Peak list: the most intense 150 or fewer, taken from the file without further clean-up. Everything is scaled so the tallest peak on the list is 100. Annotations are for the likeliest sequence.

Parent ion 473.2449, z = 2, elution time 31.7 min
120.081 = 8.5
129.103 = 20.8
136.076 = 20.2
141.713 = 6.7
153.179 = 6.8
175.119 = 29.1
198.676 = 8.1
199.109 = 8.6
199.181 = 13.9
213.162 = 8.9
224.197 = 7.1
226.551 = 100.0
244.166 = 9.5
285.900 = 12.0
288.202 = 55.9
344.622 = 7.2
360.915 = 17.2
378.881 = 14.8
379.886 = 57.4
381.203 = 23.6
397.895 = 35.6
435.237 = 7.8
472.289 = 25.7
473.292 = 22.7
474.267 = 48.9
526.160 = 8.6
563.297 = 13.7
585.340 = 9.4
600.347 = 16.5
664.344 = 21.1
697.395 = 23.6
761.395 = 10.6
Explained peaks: y1 at 175.12, y2 at 288.20, y3 at 435.24, y4 at 563.30, y5 at 664.34, y6 at 761.40, y6 2+ at 381.20, y5-CH4SO at 600.35, y6-CH4SO at 697.40
Rank 1: (ac)-AAPTQM(ox)LR, probability 99%
Mods: acetylation on the N-terminus and oxidation on M6; Molecular formula: C39H68N12O13S; Theoretical neutral mass: 944.4750 Da; Error: +0.3 ppm; Backbone bonds with an ion: 6 of 7; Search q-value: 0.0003; Protein: NAD-binding protein (FOMPIDRAFT_134876, S8EQW0); Precursor neutral mass: 944.475 Da

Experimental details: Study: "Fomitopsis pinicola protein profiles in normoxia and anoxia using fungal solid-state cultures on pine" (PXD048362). Sample source (organism): Fomitopsis pinicola. Proteins were proteolysed with trypsin. Mass spectrometer: Orbitrap Exploris 480.